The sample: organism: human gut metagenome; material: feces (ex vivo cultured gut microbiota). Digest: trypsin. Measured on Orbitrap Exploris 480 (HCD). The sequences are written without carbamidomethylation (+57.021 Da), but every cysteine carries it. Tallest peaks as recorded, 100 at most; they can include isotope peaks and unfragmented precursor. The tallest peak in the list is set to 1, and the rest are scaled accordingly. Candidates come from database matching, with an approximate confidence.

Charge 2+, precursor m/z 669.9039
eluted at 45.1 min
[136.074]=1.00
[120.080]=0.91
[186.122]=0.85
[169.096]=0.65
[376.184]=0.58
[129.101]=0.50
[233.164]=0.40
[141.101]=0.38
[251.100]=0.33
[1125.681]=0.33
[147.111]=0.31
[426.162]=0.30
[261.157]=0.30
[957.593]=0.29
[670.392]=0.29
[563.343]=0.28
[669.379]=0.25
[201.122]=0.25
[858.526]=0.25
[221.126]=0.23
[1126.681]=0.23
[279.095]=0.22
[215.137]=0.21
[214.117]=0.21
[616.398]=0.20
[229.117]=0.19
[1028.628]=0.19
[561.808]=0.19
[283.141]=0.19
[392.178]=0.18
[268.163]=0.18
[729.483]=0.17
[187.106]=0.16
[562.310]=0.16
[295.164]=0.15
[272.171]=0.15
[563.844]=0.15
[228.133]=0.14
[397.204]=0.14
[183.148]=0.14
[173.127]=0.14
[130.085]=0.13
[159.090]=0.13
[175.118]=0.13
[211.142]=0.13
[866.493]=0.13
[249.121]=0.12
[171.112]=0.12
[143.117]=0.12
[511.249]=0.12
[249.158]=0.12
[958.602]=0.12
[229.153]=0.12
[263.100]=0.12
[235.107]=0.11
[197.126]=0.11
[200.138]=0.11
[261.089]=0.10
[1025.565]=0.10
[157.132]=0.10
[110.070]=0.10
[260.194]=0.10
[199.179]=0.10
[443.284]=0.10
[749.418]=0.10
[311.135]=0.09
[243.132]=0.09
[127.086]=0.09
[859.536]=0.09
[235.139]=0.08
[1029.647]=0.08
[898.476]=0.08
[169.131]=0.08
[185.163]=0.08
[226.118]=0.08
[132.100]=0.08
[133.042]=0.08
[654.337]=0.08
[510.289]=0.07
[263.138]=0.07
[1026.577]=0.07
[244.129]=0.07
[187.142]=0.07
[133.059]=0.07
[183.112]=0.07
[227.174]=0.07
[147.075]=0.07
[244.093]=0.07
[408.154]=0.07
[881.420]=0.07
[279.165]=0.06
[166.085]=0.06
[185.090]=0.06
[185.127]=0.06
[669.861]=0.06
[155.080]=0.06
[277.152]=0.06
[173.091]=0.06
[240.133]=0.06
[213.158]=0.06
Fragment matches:
147.111: y1+
260.194: y2+
616.398: y6+
729.483: y7+
858.526: y8+
957.593: y9+
1028.628: y10+
1125.681: y11+
563.343: y11++
214.117: b2+
129.101: y1-H2O+
130.085: y1-NH3+
186.122: a2+
563.844: y11++ M+1
859.536: y8+ M+1
958.602: y9+ M+1
1126.681: y11+ M+1
Hits: {"NVPAVELGSIVIK": "99%"}
Mass error: +1.0 ppm; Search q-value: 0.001; Precursor neutral mass: 1337.793 Da; Termini: one end was not made by the enzyme